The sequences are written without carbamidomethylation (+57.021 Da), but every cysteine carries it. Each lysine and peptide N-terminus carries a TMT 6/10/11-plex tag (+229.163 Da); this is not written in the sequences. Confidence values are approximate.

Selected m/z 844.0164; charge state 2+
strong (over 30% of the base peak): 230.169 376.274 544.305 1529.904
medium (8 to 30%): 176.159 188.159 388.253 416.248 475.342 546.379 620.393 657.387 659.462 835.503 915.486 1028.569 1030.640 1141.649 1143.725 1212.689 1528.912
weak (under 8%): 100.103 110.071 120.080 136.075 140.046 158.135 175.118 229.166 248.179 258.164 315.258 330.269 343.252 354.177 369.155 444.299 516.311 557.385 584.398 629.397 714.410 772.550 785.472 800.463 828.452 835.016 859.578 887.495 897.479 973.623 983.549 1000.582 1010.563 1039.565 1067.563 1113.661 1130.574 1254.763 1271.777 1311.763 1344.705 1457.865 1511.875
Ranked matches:
  WQIGNSIIAVK (prob. 99%)
Elemental formula: C73[13C]8H133N17[15N]2O19
Share of listed intensity explained: 72%
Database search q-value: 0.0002
Protein: Ig-like domain-containing protein (NEMVEDRAFT_v1g239289, A7RM46)
Residues: 259-269
Taxon: Nematostella vectensis
Precursor neutral mass: 1686.018 Da
Order not fixed by the main ion series: none
Peak identities:
| m/z | ion |
|---|---|
| 376.27 | y1 |
| 475.34 | y2 |
| 546.38 | y3 |
| 659.46 | y4 |
| 772.55 | y5 |
| 859.58 | y6 |
| 973.62 | y7 |
| 1030.64 | y8 |
| 1143.73 | y9 |
| 1271.78 | y10 |
| 416.25 | b1 |
| 544.31 | b2 |
| 657.39 | b3 |
| 714.41 | b4 |
| 828.45 | b5 |
| 915.49 | b6 |
| 1028.57 | b7 |
| 1141.65 | b8 |
| 1212.69 | b9 |
| 1311.76 | b10 |
| 1254.76 | y10-NH3 |
| 897.48 | b6-H2O |
| 1010.56 | b7-H2O |
| 388.25 | a1 |
| 516.31 | a2 |
| 629.40 | a3 |
| 800.46 | a5 |
| 887.50 | a6 |
| 1113.66 | a8 |
| 835.02 | prec-H2O++ |
| 835.50 | prec-NH3++ |
| 230.17 | tag ion |

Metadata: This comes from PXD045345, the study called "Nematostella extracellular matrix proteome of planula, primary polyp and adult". The sample analysed here came from Nematostella vectensis. Mesoglea decellularized with N-lauryl-sarcosinate and water washes; proteins solubilized in 1 M DTT at 90 °C, TCA precipitated, SP3 trypsin digestion, TMT10plex labelling pooled as TMT9plex, offline high pH RP fractionation, LC-MS/MS on Q Exactive. Sample conditions: material: decellularized mesoglea (extracellular matrix). Proteins were cut into peptides with trypsin. Data acquired on Q Exactive.